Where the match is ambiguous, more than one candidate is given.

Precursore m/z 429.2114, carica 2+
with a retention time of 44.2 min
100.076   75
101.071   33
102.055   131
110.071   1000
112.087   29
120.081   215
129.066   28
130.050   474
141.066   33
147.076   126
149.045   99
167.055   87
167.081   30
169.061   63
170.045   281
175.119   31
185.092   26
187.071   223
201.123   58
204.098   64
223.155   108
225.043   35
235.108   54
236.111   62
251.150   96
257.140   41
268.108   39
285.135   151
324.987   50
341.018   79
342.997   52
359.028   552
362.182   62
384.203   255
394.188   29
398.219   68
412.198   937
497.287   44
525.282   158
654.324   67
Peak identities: 147.076 y1 +Q, 204.098 y2 +G, 412.198 b3 +[Formyl]-VFH, 525.282 b4 +I, 654.324 b5 +E, 129.066 y1-H2O, 130.050 y1-NH3, 187.071 y2-NH3, 394.188 b3-H2O, 100.076 a1, 384.203 a3, 497.287 a4, 223.155 HI-CO internal, 251.150 HI internal, 257.140 FH-CO internal, 285.135 FH internal, 398.219 FHI internal, 101.071 Imm-Q, 102.055 Imm-E, 110.071 Imm-H, 120.081 Imm-F
Assignment: [Formyl]-VFHIEGQ (very likely, 90%)
Modifications: formylation on the N-terminus | Theoretical neutral mass: 856.4079 Da | Explained intensity: 72% | Bond coverage: 4 of 6 | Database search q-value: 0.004 | From protein: Hemocyanin subunit 1 (A0A0U1ZVT9) | Organism: Scylla paramamosain | Order not shown by the fragments: V1-H3

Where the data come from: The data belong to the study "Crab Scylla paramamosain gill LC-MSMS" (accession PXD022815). Organism(s): Scylla paramamosain. The digesting enzyme was trypsin. Instrument used: Orbitrap Fusion Lumos. Fragmentation used: HCD.